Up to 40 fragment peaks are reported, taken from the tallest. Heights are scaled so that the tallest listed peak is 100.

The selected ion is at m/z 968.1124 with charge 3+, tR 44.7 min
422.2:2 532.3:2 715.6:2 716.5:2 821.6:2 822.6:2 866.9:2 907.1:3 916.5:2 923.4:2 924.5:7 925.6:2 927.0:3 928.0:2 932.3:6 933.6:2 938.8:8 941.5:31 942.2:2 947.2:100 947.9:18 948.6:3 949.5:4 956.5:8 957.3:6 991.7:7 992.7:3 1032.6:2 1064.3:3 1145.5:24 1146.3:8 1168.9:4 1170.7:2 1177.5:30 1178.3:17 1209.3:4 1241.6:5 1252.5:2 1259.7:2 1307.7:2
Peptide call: C[Carbamidomethyl]C[Carbamidomethyl]TKPESE[Methyl]RM[Oxidation]PC[Carbamidomethyl]TEDYLSLILNR (confidence 0.15) or C[Carbamidomethyl]C[Carbamidomethyl]TKPESERM[Oxidation]PC[Carbamidomethyl]TE[Methyl]DYLSLILNR (confidence 0.10) or C[Carbamidomethyl]C[Carbamidomethyl]TKPE[Methyl]SERM[Oxidation]PC[Carbamidomethyl]TEDYLSLILNR (confidence 0.05) or C[Carbamidomethyl]C[Carbamidomethyl]TKPESER[Methyl]M[Oxidation]PC[Carbamidomethyl]TEDYLSLILNR (confidence 0.05) or anything else (confidence 0.65)
Positional isomers that this scan does not fully resolve.
Neutral mass: 2901.315 Da
Matched peaks for the leading candidate: y8 at 991.7 | y17²⁺ at 1064.3 | y19²⁺ at 1177.5 | b3 at 422.2 | b15²⁺ at 956.5 | b21²⁺ at 1307.7 | b9-NH3 at 1145.5 | y8 iso1 at 992.7

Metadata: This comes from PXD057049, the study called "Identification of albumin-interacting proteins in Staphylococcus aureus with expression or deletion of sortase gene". The sample material stems from Staphylococcus aureus. Recorded for this sample: genotype: wild type; treatment: albumin bait; extract: albumin pull-down. Protease for the digest: trypsin. Acquisition details: instrument LTQ Orbitrap Elite, fragmentation CID. Expect fragment mass errors of up to 0.5 m/z.